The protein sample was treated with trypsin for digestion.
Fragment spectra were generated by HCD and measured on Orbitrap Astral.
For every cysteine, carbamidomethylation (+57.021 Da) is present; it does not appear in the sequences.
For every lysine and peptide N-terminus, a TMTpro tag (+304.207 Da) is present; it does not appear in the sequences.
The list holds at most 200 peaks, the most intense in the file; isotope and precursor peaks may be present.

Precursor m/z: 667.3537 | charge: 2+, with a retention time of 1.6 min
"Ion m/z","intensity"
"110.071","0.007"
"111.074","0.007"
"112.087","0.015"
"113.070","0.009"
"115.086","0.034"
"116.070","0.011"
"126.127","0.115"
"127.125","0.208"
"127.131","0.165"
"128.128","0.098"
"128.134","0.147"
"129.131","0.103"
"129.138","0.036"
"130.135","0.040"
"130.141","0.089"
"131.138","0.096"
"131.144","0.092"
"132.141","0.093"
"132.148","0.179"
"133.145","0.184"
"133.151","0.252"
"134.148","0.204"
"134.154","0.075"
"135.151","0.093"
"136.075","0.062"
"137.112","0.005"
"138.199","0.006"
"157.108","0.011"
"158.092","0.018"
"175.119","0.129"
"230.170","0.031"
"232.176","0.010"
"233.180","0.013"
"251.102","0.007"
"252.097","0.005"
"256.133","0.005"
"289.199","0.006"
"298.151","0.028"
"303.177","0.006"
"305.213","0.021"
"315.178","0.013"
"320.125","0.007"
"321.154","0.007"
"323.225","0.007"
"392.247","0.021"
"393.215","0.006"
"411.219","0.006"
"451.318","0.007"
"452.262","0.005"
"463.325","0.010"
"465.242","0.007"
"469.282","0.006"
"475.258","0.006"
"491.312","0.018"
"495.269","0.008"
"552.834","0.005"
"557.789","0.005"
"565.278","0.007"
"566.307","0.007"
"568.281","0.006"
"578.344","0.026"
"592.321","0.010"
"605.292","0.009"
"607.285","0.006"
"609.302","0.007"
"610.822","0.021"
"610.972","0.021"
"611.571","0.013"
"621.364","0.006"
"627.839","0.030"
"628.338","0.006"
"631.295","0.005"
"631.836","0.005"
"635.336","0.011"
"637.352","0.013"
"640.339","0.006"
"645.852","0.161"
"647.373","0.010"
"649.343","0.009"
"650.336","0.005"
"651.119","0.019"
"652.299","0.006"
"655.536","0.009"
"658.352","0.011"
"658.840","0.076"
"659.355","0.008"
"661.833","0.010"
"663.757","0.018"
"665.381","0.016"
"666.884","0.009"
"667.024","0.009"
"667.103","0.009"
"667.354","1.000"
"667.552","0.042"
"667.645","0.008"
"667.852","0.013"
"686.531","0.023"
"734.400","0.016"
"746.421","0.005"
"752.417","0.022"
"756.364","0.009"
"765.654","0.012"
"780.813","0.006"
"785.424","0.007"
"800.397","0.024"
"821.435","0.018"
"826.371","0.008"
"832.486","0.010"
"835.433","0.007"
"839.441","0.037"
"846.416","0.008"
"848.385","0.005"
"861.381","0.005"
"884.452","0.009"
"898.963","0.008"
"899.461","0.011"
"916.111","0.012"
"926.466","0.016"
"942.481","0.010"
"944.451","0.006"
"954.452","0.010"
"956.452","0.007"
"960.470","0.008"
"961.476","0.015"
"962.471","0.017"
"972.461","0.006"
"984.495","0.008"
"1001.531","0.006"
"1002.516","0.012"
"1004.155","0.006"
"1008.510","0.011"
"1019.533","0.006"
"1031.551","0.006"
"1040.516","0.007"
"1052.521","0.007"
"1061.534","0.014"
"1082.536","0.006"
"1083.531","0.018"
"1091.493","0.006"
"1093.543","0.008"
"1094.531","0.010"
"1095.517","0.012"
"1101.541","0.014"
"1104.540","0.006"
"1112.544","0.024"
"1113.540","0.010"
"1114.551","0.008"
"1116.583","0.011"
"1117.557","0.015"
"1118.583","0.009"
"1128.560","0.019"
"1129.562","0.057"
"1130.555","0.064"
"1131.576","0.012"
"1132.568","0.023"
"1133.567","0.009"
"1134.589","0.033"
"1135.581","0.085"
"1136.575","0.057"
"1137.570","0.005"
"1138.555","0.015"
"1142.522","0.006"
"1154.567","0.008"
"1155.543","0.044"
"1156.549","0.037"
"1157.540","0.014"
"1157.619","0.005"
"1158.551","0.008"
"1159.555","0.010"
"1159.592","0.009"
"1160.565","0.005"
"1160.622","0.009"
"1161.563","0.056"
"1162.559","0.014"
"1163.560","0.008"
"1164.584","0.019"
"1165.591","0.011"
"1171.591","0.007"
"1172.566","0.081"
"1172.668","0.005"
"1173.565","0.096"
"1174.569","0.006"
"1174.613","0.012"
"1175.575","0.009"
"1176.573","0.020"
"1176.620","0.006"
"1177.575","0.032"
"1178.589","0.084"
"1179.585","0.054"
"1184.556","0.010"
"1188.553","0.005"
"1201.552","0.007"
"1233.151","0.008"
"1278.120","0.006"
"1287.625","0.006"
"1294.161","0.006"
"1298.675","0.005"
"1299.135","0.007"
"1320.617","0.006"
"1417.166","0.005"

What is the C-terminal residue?
R, arginine.

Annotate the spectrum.
175.119  y1 +R
495.269  y3 +YR[Deamidated]
756.364  y6 +SSS
942.481  y8 +VS
392.247  b1 +S
491.312  b2 +V
578.344  b3 +S
665.381  b4 +S
752.417  b5 +S
839.441  b6 +S
1002.516  b7 +Y
1159.592  b8 +R[Deamidated]
157.108  y1-H2O
158.092  y1-NH3
315.178  y2-NH3
565.278  y4-NH3
652.299  y5-NH3
826.371  y7-NH3
647.373  b4-H2O
734.400  b5-H2O
821.435  b6-H2O
984.495  b7-H2O
463.325  a2
658.352  precursor-H2O++
658.840  precursor-NH3++
667.354  precursor++
112.087  Imm-R-NH3
136.075  Imm-Y
305.213  tag ion
126.127  reporter
127.125  reporter
127.131  reporter
128.128  reporter
128.134  reporter
129.131  reporter
129.138  reporter
130.135  reporter
130.141  reporter
131.138  reporter
131.144  reporter
132.141  reporter
132.148  reporter
133.145  reporter
133.151  reporter
134.148  reporter
134.154  reporter
135.151  reporter
667.852  precursor++ M+1

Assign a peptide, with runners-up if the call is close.
- SVSSSSYR[Deamidated]R (prob. 90%)

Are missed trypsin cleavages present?
No missed sites.